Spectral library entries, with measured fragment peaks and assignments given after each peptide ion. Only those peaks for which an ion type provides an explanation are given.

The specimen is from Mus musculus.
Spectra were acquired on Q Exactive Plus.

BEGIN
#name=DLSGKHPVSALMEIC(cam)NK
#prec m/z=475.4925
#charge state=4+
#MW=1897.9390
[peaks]
* picco 133.043: 150 "Imm-C(cam)"
* picco 147.112: 110 "y1"
* picco 159.076: 51 "int. SA"
* picco 169.133: 74 "int. PV-CO"
* picco 197.128: 126 "int. PV"
* picco 201.123: 1000 "a2"
* picco 229.117: 332 "b2"
* picco 244.128: 69 "y2-NH3"
* picco 261.090: 103 "int. ME"
* picco 261.154: 301 "y2"
* picco 267.638: 57 "y4 2+"
* picco 275.080: 101 "int. C(cam)N"
* picco 316.151: 55 "b3"
* picco 403.171: 67 "y3-H2O"
* picco 404.160: 148 "y3-NH3"
* picco 417.725: 116 "b8 2+"
* picco 421.185: 695 "y3"
* picco 452.235: 104 "b9-H2O 2+"
* picco 461.242: 183 "b9 2+"
* picco 487.754: 229 "b10-H2O 2+"
* picco 496.760: 334 "b10 2+"
* picco 534.268: 523 "y4"
* picco 544.300: 73 "b11-H2O 2+"
* picco 553.301: 229 "b11 2+"
* picco 620.312: 143 "b6-H2O"
* picco 638.323: 59 "b6"
* picco 645.300: 238 "y5-H2O"
* picco 663.311: 464 "y5"
* picco 731.367: 146 "b14-NH3 2+"
* picco 794.353: 98 "y6"
* picco 992.509: 179 "b10"
* picco 1105.600: 72 "b11"
END
Confidence: near certain

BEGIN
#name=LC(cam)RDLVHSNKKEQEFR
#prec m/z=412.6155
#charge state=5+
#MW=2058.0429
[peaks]
* picco 175.119: 342 "y1"
* picco 226.118: 118 "y3 2+"
* picco 273.127: 110 "b4 2+"
* picco 322.186: 603 "y2"
* picco 371.240: 113 "int. NKK"
* picco 389.202: 126 "y9 3+"
* picco 409.011: 142 "precursor-H2O 5+"
* picco 409.212: 177 "precursor-NH3 5+"
* picco 409.413: 100 "precursor-NH3 5+ isotope"
* picco 418.716: 141 "y6 2+"
* picco 432.164: 456 "int. C(cam)RD"
* picco 434.889: 815 "y10 3+"
* picco 451.229: 338 "y3"
* picco 467.910: 99 "y11 3+"
* picco 505.606: 144 "y12 3+"
* picco 517.255: 110 "a4"
* picco 539.783: 149 "y8 2+"
* picco 545.249: 844 "b4"
* picco 574.790: 191 "y9-NH3 2+"
* picco 579.287: 413 "y4"
* picco 583.300: 1000 "y9 2+"
* picco 642.827: 141 "y10-H2O 2+"
* picco 643.319: 171 "y10-NH3 2+"
* picco 651.829: 598 "y10 2+"
* picco 658.332: 103 "b5"
* picco 708.330: 518 "y5"
* picco 757.402: 142 "b6"
* picco 836.424: 277 "y6"
END
Confidence: near certain

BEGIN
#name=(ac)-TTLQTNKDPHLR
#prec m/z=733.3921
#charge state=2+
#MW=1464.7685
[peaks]
* picco 101.071: 48 "Imm-Q"
* picco 110.071: 152 "Imm-H"
* picco 175.119: 214 "y1"
* picco 227.102: 229 "b2-H2O"
* picco 230.112: 45 "int. QT"
* picco 245.112: 73 "b2"
* picco 288.203: 37 "y2"
* picco 330.201: 37 "a3"
* picco 340.186: 82 "b3-H2O"
* picco 358.197: 119 "b3"
* picco 505.285: 54 "y4-NH3"
* picco 522.313: 1000 "y4"
* picco 546.285: 53 "y9-NH3 2+"
* picco 587.298: 56 "b5"
* picco 611.337: 53 "y10 2+"
* picco 637.340: 84 "y5"
* picco 724.377: 168 "precursor-H2O 2+"
* picco 724.876: 177 "precursor-NH3 2+"
* picco 765.436: 48 "y6"
* picco 879.475: 104 "y7"
* picco 926.456: 35 "b8-H2O"
* picco 944.465: 414 "b8"
* picco 962.504: 46 "y8-H2O"
* picco 980.527: 205 "y8"
* picco 1091.556: 35 "y9-NH3"
* picco 1108.586: 174 "y9"
* picco 1109.575: 59 "y9 isotope"
END
Confidence: near certain